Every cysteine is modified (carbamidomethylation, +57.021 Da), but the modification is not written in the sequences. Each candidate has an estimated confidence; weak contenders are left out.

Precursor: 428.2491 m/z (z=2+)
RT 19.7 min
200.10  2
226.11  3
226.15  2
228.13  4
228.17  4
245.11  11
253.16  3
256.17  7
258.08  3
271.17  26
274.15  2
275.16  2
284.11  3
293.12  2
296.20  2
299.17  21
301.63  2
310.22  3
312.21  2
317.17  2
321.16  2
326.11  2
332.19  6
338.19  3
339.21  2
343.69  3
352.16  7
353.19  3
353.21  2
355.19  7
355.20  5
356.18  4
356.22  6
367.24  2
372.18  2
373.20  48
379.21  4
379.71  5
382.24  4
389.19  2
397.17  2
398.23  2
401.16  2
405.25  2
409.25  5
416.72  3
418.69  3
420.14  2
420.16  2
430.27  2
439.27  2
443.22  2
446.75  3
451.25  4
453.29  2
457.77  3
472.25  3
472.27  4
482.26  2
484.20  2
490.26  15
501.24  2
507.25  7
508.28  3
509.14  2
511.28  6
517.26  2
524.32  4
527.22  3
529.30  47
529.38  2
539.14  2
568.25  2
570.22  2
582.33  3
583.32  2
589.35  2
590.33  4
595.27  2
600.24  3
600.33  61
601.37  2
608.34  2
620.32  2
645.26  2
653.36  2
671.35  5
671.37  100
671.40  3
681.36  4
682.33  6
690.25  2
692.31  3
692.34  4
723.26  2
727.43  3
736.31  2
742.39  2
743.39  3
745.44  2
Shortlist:
- ALAAGVKPE [99%]
PTMs: none
Formula: C38H66N10O12
Calculated monoisotopic mass: 854.4862 Da
Precursor mass error: -2.9 ppm
Share of listed intensity explained: 53%
Backbone bonds with an ion: 6 of 8
Source protein: Argininosuccinate synthase (argG, B8GXL9)
Protein positions: 54-62
Measured neutral mass: 854.484 Da
Specificity: one end was not made by the enzyme
Order not fixed by the main ion series: A1-L2, P8-E9
Peak identities:
200.10 internal-AAG
228.13 y4-NH3++
245.11 y2
256.17 b3
299.17 internal-AAGV
355.20 y3-H2O
356.18 y3-NH3
373.20 y3
472.27 y4
529.30 y5
582.33 y6-H2O
600.33 y6
653.36 y7-H2O
671.37 y7

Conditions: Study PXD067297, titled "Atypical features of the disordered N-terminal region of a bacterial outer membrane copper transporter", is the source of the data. The biological source of the sample is Caulobacter vibrioides NA1000. Conditions of this sample: strain: NA1000; medium: PYE. Digestion was done with trypsin. Instrument used: timsTOF Pro.